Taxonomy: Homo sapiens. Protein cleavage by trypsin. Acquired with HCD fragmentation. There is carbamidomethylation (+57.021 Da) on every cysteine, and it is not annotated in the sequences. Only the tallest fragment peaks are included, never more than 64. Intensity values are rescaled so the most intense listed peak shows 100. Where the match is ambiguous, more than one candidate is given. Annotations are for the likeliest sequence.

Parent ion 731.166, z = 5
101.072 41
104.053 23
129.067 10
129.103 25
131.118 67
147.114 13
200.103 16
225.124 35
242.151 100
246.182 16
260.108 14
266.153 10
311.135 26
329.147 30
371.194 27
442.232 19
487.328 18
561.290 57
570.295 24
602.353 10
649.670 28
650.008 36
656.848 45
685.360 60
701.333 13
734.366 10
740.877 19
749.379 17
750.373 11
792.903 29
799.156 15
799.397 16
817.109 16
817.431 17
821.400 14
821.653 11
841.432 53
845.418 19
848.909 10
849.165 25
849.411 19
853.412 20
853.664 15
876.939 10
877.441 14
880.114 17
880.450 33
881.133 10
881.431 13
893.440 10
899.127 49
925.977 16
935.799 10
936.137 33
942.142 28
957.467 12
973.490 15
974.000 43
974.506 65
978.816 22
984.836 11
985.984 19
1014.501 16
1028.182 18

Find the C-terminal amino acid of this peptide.
Residue: lysine (K).

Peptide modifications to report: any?
Negative.

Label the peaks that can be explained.
y1 +K: 147.114
y2 +V: 246.182
y4 +LQ: 487.328
y5 +D: 602.353
y8 +QNE: 973.490
y12++: 656.848
y13++ +G: 685.360
y14++ +Q: 749.379
y15++ +S: 792.903
y16++ +P: 841.432
y16+++: 561.290
y17++ +A: 876.939
y19++ +PP: 974.000
y19+++: 649.670
y25+++: 880.114
y26+++ +G: 899.127
y29+++ +MQQ: 1028.182
b2 +LQ: 242.151
b3 +E: 371.194
b4 +A: 442.232
b5 +Q: 570.295
b6 +M: 701.333
b15++: 853.412
b18++ +PPA: 985.984
y1-H2O: 129.103
y14-NH3++: 740.877
b2-NH3: 225.124
internal AQ: 200.103
internal QM: 260.108
internal PPA: 266.153
internal QEA-H2O: 311.135
internal QEA: 329.147
imm. Q: 101.072
imm. M: 104.053
y19+++ isotope: 650.008
y17++ isotope: 877.441
y25+++ isotope: 880.450
y19++ isotope: 974.506

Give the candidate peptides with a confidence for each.
LQEAQMQQGPEAHKEPPAPSQGPGGKQNEDLQVK
Confidence in the match: 0.99

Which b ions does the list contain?
b2, b3, b4, b5, b6, b15 and b18.

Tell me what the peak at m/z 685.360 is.
The annotation at m/z 685.360 is y13++, which stands for the last 13 residues (GPGGKQNEDLQVK), charge 2+.

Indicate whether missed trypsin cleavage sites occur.
2 missed: after K14 and K26.